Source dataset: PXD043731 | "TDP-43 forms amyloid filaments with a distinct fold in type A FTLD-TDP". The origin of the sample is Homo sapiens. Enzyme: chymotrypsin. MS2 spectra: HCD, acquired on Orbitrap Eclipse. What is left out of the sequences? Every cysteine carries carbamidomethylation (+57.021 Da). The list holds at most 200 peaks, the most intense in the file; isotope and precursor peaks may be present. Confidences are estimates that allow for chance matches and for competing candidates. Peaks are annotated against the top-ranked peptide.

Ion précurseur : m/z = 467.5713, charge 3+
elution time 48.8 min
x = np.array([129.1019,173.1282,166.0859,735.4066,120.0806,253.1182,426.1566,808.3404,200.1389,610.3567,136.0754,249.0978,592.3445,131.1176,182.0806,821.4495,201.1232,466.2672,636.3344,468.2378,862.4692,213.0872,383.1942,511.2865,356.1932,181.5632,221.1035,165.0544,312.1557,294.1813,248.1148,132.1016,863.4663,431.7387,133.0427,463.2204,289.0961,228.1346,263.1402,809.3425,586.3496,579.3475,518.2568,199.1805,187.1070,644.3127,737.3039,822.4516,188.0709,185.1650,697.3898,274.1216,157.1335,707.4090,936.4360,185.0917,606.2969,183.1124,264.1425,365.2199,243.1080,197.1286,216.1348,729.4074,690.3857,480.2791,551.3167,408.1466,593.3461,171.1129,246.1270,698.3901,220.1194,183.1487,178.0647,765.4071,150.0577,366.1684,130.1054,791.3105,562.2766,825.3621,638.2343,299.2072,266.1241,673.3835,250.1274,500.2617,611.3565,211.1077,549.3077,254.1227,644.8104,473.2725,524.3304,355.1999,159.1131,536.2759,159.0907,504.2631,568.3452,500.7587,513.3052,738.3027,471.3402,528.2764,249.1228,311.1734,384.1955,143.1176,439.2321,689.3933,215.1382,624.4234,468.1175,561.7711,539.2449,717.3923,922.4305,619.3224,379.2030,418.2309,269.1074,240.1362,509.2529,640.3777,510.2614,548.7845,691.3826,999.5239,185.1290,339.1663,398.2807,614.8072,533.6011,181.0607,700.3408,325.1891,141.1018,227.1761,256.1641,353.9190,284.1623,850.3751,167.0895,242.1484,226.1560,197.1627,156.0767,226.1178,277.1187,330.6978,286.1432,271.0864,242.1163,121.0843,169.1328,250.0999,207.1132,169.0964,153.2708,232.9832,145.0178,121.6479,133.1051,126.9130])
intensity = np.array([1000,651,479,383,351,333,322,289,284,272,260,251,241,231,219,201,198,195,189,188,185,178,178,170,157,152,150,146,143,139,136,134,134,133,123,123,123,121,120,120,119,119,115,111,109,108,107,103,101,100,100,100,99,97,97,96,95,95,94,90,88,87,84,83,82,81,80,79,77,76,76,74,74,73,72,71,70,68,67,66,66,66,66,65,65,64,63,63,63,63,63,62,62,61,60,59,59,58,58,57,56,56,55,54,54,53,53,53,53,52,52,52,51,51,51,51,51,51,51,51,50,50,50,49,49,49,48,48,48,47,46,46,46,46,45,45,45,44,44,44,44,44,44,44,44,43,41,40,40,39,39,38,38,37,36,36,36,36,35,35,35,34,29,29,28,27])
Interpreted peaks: [(166.0859, "y(1)"), (253.1182, "y(2)"), (480.2791, "y(4)"), (551.3167, "y(5)"), (765.4071, "y(7)"), (862.4692, "y(8)"), (431.7387, "y(8)++"), (999.5239, "y(9)"), (500.2617, "y(9)++"), (644.3127, "y(11)++"), (274.1216, "b(2)"), (539.2449, "b(4)"), (850.3751, "b(7)"), (246.1270, "a(2)"), (120.0806, "F immonium"), (133.0427, "C(cam) immonium"), (121.0843, "F immonium isotope"), (167.0895, "y(1) isotope"), (254.1227, "y(2) isotope"), (500.7587, "y(9)++ isotope"), (644.8104, "y(11)++ isotope"), (863.4663, "y(8) isotope")]
Peptide: LCQHPDVAKVSF (0.99)
Chemical formula: C62H97N17O18S; Monoisotopic mass: 1399.6918 Da; Backbone bonds with an ion: 9 of 11; Taxon: Homo sapiens; Order not shown by the fragments: D6-V7, K9-V10